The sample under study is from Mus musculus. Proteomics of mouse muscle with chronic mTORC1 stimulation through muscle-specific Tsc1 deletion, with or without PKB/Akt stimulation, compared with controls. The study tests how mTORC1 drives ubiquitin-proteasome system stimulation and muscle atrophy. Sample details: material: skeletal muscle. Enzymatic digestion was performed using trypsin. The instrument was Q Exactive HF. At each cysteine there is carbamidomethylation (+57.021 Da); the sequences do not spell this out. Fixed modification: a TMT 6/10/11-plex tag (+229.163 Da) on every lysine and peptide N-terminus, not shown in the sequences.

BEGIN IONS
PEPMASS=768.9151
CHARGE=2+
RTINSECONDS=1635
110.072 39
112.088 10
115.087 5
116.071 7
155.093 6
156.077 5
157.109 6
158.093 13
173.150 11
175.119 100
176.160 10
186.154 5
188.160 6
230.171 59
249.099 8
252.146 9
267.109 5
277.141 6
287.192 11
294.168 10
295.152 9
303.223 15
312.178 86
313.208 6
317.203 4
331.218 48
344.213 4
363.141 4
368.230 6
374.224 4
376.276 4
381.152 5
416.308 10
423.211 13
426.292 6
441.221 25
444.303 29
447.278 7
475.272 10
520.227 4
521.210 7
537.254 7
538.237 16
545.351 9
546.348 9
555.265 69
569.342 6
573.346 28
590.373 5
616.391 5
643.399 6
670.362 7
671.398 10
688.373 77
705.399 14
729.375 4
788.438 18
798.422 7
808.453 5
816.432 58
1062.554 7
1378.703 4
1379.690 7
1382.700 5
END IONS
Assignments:
y1: 175.119
y5: 569.342
y6: 729.375
y9: 1062.554
b1: 317.203
b2: 374.224
b3: 475.272
b5: 671.398
b6: 808.453
y1-H2O: 157.109
y1-NH3: 158.093
y3-NH3: 368.230
a3: 447.278
a5: 643.399
imm H: 110.072
imm R-NH3: 112.088
tag ion: 230.171
ID: SGTPVHCPSPIR (prob. 0.99)
Modified residues: only the fixed ones; Chemical formula: C63[13C]4H110N19[15N]O19S; Share of listed intensity explained: 29%; Cleavages seen: 7 of 11; Neutral mass: 1535.816 Da; Residues the ladder does not order: P4-V5, P8-I11